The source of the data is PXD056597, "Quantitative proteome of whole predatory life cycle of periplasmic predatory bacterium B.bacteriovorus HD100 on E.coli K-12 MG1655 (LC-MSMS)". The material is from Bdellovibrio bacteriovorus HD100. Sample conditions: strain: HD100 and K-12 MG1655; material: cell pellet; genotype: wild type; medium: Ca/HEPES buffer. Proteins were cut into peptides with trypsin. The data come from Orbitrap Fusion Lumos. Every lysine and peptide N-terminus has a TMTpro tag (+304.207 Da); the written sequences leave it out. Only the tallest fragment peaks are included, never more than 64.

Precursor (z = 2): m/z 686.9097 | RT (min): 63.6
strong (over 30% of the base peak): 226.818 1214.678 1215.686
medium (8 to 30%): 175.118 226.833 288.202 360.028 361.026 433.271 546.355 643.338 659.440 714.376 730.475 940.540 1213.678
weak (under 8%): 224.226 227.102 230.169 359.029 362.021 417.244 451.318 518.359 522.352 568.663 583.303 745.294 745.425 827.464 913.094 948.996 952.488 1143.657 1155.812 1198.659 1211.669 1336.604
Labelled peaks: 175.118 is y1 +R, 288.202 is y2 +L, 417.244 is y3 +E, 643.338 is y5 +PE, 714.376 is y6 +A, 827.464 is y7 +I, 940.540 is y8 +L, 433.271 is b1 +Q, 546.355 is b2 +L, 659.440 is b3 +I, 730.475 is b4 +A, 518.359 is a2
Sequences that fit:
* QLIAPEELR (firm, 99%)
Mods: only the fixed ones
Chemical formula: C55[13C]7H106N14[15N]2O18
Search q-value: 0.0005
Protein match: Putative ATP-binding protein (Bd3789, Q6MGY0)
Location: 306-314
Precursor neutral mass: 1371.805 Da
Order not fixed by the main ion series: P5-E6